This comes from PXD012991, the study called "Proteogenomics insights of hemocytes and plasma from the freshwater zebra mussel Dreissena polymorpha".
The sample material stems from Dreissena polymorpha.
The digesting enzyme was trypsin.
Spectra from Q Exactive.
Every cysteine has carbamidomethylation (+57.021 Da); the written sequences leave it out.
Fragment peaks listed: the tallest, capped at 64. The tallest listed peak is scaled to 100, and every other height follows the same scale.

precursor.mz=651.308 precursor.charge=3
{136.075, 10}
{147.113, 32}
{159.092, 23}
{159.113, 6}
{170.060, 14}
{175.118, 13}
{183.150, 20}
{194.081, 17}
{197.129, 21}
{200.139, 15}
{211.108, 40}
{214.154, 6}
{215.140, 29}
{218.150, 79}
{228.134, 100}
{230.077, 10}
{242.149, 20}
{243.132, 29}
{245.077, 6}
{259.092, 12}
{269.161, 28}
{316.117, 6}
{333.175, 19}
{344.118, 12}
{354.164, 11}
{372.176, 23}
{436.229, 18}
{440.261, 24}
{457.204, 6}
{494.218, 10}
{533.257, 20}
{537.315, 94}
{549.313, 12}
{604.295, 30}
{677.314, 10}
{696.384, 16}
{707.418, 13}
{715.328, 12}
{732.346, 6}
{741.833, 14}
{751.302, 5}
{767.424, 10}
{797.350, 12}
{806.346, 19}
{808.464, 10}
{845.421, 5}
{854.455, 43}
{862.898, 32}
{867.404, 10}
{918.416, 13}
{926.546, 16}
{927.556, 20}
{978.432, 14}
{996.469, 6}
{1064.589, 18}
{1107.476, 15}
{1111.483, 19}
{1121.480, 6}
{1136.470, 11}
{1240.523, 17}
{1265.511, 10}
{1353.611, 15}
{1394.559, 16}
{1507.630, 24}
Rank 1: VQIEELEDELQAAEDAK plus a sodium ion in place of a proton (+21.982 Da), site not determined
Assignment confidence: 0.90
Could also be: none
Protein: Myosin motor domain-containing protein (DPMN_026642, A0A9D4RDQ0); Location: 1439-1455; Protein's organism: Dreissena polymorpha
Peak annotations: {"147.113": "y1", "218.150": "y2", "333.175": "y3", "533.257": "y5", "604.295": "y6", "732.346": "y7", "845.421": "y8", "1111.483": "y10", "1240.523": "y11", "1353.611": "y12", "677.314": "y12++", "741.833": "y13++", "806.346": "y14++", "862.898": "y15++", "228.134": "b2", "978.432": "b8", "1107.476": "b9", "715.328": "y7-NH3", "797.350": "y14-H2O++", "918.416": "y16-NH3++", "211.108": "b2-NH3", "200.139": "a2", "214.154": "QI-CO internal", "215.140": "IE-CO internal", "242.149": "QI internal", "243.132": "IE internal", "245.077": "ED internal", "259.092": "EE internal", "354.164": "IEE-H2O internal", "372.176": "IEE internal"}